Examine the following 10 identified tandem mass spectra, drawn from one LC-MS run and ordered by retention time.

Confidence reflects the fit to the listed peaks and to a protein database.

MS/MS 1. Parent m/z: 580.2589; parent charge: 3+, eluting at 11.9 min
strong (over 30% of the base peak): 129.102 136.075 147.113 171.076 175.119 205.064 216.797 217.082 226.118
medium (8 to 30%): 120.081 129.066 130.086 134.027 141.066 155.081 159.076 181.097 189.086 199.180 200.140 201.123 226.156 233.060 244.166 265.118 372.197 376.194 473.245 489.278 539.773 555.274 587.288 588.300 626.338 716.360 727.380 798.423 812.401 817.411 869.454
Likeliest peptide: AC[+58.0055]DGNVDHAATHISNR
How sure: good
Next best: none close
Protein: NEDD8 ultimate buster 1 (Nub1, P54729) | Species: Mus musculus
Ions assigned: 175.12 = y1+; 376.19 = y3+; 489.28 = y4+; 626.34 = y5+; 727.38 = y6+; 798.42 = y7+; 869.45 = y8+; 233.06 = b2+; 205.06 = a2+

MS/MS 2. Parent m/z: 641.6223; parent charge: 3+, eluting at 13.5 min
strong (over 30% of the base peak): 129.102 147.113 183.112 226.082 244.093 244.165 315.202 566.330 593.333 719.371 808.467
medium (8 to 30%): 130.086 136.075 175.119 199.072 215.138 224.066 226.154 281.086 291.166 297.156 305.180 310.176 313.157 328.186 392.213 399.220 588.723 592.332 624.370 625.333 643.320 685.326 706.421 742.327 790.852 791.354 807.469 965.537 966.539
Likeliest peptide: ENVPPGPEAC[+58.0055]SVHQEGSK
How sure: good
Next best: none close
Protein: LIM domain and actin-binding protein 1 (Lima1, Q9ERG0) | Species: Mus musculus
Ions assigned: 147.11 = y1+; 291.17 = y3+; 685.33 = y6+; 742.33 = y14++; 790.85 = y15++; 244.09 = b2+; 129.10 = y1-H2O+; 130.09 = y1-NH3+; 226.08 = b2-H2O+; 791.35 = y15++ M+1

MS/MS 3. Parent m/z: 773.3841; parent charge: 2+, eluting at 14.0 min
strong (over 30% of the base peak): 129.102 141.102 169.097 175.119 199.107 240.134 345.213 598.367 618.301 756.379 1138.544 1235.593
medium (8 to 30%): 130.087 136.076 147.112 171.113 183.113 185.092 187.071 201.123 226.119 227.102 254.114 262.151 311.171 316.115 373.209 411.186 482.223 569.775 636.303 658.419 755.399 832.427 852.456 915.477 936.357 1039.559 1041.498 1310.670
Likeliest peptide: AAPAPPGC[+58.0055]HQNGVIR
How sure: good
Next best: none close
Protein: Unconventional myosin-Ie (Myo1e, E9Q634) | Species: Mus musculus
Ions assigned: 175.12 = y1+; 1041.50 = y9+; 1138.54 = y10+; 569.78 = y10++; 1235.59 = y11+; 618.30 = y11++; 240.13 = b3+; 311.17 = b4+

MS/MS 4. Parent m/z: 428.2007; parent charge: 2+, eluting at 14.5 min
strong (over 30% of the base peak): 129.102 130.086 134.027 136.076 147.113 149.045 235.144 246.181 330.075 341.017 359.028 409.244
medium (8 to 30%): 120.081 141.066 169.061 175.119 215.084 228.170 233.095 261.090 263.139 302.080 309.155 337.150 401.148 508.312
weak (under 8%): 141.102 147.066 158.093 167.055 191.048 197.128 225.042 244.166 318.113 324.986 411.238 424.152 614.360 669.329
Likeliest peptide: EGC[+58.0055]VYVK
How sure: good
Next best: none close
Protein: Inner nuclear membrane protein Man1 (Lemd3, Q9WU40) | Species: Mus musculus
Ions assigned: 147.11 = y1+; 246.18 = y2+; 409.24 = y3+; 508.31 = y4+; 669.33 = y5+; 129.10 = y1-H2O+; 130.09 = y1-NH3+; 228.17 = y2-H2O+; 169.06 = b2-H2O+; 330.08 = b3-H2O+; 318.11 = int(GC[+58.0055]V); 424.15 = int(C[+58.0055]VY); 136.08 = immonium Y

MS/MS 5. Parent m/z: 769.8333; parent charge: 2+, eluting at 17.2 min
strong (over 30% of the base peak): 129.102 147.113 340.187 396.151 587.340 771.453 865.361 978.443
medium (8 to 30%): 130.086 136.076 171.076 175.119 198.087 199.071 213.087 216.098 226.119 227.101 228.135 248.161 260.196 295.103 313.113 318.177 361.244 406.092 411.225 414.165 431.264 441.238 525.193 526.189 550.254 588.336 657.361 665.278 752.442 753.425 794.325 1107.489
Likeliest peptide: ESNTELAEDC[+58.0055]EIK
How sure: good
Next best: none close
Protein: Kininogen-1 (Kng1, O08677) | Species: Mus musculus
Ions assigned: 147.11 = y1+; 260.20 = y2+; 550.25 = y4+; 665.28 = y5+; 794.33 = y6+; 865.36 = y7+; 978.44 = y8+; 1107.49 = y9+; 129.10 = y1-H2O+; 130.09 = y1-NH3+; 199.07 = b2-H2O+; 313.11 = b3-H2O+; 414.17 = b4-H2O+; 406.09 = int(EDC[+58.0055])

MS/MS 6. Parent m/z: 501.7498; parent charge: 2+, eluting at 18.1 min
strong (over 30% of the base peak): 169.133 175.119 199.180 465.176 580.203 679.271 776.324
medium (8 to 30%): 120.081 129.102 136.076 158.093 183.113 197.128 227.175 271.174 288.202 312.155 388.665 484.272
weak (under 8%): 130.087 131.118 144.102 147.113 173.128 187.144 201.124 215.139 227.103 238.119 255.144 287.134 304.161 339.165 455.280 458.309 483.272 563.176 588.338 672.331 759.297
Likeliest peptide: LLPVDC[+58.0055]ER
How sure: good
Next best: none close
Protein: LEM domain-containing protein 2 (Lemd2, Q6DVA0) | Species: Mus musculus
Ions assigned: 175.12 = y1+; 304.16 = y2+; 465.18 = y3+; 580.20 = y4+; 679.27 = y5+; 776.32 = y6+; 388.67 = y6++; 227.18 = b2+; 158.09 = y1-NH3+; 287.13 = y2-NH3+; 563.18 = y4-NH3+; 759.30 = y6-NH3+; 199.18 = a2+; 169.13 = int(PV-CO); 197.13 = int(PV); 312.16 = int(PVD)

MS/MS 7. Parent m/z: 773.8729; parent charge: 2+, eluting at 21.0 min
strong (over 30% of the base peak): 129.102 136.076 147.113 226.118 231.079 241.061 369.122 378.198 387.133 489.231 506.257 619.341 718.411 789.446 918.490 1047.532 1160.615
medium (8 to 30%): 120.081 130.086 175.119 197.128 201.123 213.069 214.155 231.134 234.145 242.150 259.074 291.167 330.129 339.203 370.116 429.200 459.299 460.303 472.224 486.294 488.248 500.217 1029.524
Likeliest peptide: C[+58.0055]PQIEEAVIQSGSK
How sure: good
Next best: none close
Protein: Guanine nucleotide-binding protein-like 3 (Gnl3, Q8CI11) | Species: Mus musculus
Ions assigned: 147.11 = y1+; 234.15 = y2+; 291.17 = y3+; 378.20 = y4+; 506.26 = y5+; 619.34 = y6+; 718.41 = y7+; 789.45 = y8+; 918.49 = y9+; 1047.53 = y10+; 1160.62 = y11+; 259.07 = b2+; 387.13 = b3+; 500.22 = b4+; 129.10 = y1-H2O+; 130.09 = y1-NH3+; 488.25 = y5-H2O+; 489.23 = y5-NH3+; 1029.52 = y10-H2O+; 241.06 = b2-H2O+; 369.12 = b3-H2O+; 231.08 = a2+; 472.22 = a4+; 214.16 = int(QI-CO); 226.12 = int(PQ); 242.15 = int(QI); 330.13 = int(EEA); 339.20 = int(PQI); 429.20 = int(EEAV)

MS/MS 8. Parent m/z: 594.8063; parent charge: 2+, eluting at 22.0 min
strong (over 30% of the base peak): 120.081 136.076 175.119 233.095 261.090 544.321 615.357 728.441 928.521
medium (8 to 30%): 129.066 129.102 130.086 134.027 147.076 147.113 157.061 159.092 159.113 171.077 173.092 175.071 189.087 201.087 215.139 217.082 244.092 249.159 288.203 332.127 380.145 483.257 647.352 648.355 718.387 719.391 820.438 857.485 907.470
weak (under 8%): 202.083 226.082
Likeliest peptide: C[+58.0055]VAELAGQALR
How sure: good
Next best: none close
Protein: Embryonal Fyn-associated substrate (Efs, Q64355) | Species: Mus musculus
Ions assigned: 175.12 = y1+; 288.20 = y2+; 544.32 = y5+; 615.36 = y6+; 728.44 = y7+; 857.49 = y8+; 928.52 = y9+; 261.09 = b2+; 332.13 = b3+; 134.03 = a1+; 233.10 = a2+; 129.07 = int(AG); 173.09 = int(AE-CO); 201.09 = int(AE)

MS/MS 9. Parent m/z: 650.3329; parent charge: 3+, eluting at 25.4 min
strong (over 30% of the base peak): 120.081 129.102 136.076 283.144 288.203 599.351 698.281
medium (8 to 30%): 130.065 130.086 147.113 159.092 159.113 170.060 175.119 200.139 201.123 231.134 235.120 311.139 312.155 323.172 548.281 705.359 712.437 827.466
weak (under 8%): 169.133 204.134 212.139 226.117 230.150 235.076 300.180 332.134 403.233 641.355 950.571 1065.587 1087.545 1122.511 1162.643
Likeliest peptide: FYTKPPQC[+58.0055]VDIPVDLR
How sure: good
Next best: none close
Protein: Secreted frizzled-related protein 1 (Sfrp1, Q8C4U3) | Species: Mus musculus
Ions assigned: 175.12 = y1+; 288.20 = y2+; 403.23 = y3+; 599.35 = y5+; 300.18 = y5++; 712.44 = y6+; 827.47 = y7+; 1087.55 = y9+; 705.36 = y12++; 311.14 = b2+; 283.14 = a2+; 212.14 = int(TK-H2O); 226.12 = int(PQ); 230.15 = int(TK); 312.16 = int(PVD); 323.17 = int(PPQ); 698.28 = int(PPQC[+58.0055]VD); 120.08 = immonium F; 136.08 = immonium Y

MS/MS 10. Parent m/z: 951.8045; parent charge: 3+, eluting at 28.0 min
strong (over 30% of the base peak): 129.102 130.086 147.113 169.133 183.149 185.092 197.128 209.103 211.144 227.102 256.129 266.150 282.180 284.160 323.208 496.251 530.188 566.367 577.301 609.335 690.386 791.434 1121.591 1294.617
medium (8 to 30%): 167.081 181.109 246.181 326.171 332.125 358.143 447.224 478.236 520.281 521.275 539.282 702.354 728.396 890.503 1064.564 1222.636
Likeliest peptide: TTAPSVYPLAPVC[+58.0055]GDTTGSSVTLGC[+58.0055]LVK
How sure: good
Next best: none close
Ions assigned: 147.11 = y1+; 246.18 = y2+; 520.28 = y4+; 577.30 = y5+; 690.39 = y6+; 791.43 = y7+; 890.50 = y8+; 1064.56 = y10+; 1121.59 = y11+; 1222.64 = y12+; 129.10 = y1-H2O+; 130.09 = y1-NH3+; 185.09 = b2-H2O+; 256.13 = b3-H2O+; 539.28 = b6-H2O+; 266.15 = int(PSV-H2O); 282.18 = int(PLA); 284.16 = int(PSV); 332.13 = int(LGC[+58.0055]); 358.14 = int(PVC[+58.0055]); 447.22 = int(PSVY); 530.19 = int(PVC[+58.0055]GD)

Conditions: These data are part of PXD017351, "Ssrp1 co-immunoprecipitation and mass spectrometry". Origin (species): Mus musculus. The study asks how the histone H2A/H2B chaperone FACT silences endogenous retroviruses in mouse embryonic stem cells. To find Ssrp1 interaction partners, HA-tagged Ssrp1 was immunoprecipitated from mouse embryonic stem cells and compared with cells expressing the HA tag alone. Conditions of this sample: strain: E14 embryonic stem cells; material: cells; treatment: bait: 3HA-Ssrp1; extract: anti-HA immunoprecipitation. Cleavage enzyme: trypsin. The peptide ions were fragmented by HCD; the mass spectrometer was Q Exactive.